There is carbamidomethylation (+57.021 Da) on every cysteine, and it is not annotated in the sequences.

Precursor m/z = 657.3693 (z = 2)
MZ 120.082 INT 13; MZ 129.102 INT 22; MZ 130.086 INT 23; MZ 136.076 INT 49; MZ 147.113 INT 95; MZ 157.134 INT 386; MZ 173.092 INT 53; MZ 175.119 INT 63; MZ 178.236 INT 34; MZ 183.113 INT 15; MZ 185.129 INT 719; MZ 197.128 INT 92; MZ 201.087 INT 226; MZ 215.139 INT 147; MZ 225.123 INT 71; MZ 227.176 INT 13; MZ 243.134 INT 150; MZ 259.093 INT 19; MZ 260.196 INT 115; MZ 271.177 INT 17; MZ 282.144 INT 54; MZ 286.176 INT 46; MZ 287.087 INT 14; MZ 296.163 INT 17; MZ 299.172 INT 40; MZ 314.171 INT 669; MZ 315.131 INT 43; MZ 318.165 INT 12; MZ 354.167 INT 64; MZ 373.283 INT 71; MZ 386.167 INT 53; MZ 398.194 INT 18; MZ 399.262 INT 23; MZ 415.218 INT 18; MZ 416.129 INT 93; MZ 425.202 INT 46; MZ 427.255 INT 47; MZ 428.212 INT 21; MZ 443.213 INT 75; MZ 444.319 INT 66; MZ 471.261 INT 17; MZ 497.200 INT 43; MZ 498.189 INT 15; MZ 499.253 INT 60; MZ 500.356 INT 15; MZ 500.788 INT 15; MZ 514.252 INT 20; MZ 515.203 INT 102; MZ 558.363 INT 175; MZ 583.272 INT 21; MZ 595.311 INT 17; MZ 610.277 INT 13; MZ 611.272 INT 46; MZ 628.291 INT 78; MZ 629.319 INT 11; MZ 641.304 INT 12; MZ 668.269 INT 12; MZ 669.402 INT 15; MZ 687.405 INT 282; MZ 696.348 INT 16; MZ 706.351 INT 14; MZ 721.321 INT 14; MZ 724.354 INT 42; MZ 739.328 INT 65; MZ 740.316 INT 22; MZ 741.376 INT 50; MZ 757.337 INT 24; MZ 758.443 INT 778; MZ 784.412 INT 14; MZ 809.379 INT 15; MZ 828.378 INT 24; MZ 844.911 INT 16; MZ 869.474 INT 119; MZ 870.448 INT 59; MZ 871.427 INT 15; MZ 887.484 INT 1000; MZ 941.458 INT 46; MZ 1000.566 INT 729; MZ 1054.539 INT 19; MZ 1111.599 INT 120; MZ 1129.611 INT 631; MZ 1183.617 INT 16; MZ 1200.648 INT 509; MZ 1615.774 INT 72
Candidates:
- IAELEAENALLK - 99%
Modified residues: none | Formula: C58H100N14O20 | Precursor error: +0.2 ppm | Matched intensity: 83% | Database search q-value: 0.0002 | Source protein: c-Myc-binding protein (LOC113498304, A0A7E5W0D1) | Position in protein: 68-79 | Taxon: Trichoplusia ni
Fragment matches:
  147.113 y(1) +K
  260.196 y(2) +L
  373.283 y(3) +L
  444.319 y(4) +A
  558.363 y(5) +N
  687.405 y(6) +E
  758.443 y(7) +A
  887.484 y(8) +E
  1000.566 y(9) +L
  500.788 y(9)²⁺
  1129.611 y(10) +E
  1200.648 y(11) +A
  185.129 b(2) +IA
  314.171 b(3) +E
  427.255 b(4) +L
  941.458 b(9)
  1054.539 b(10) +L
  129.102 y(1)-H2O
  130.086 y(1)-NH3
  869.474 y(8)-H2O
  1111.599 y(10)-H2O
  1183.617 y(11)-NH3
  296.163 b(3)-H2O
  157.134 a(2)
  286.176 a(3)
  399.262 a(4)
  173.092 int AE-CO
  201.087 int AE
  215.139 int EL-CO
  225.123 int EL-H2O
  227.176 int LL
  243.134 int EL
  299.172 int NAL
  315.131 int AEN
  386.167 int AENA
  428.212 int ENAL
  443.213 int AELE

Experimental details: The study's record names Spodoptera frugiperda and Trichoplusia ni. Recorded for this sample: strain: High Five; material: cells; extract: tryptic peptides, high pH reversed-phase prefractionated; method: MaxQuant Andromeda peak list, HCD FTMS. The digest was prepared with trypsin. Peaks come from MaxQuant's processed lists, in which most multiply charged fragments are given as 1+.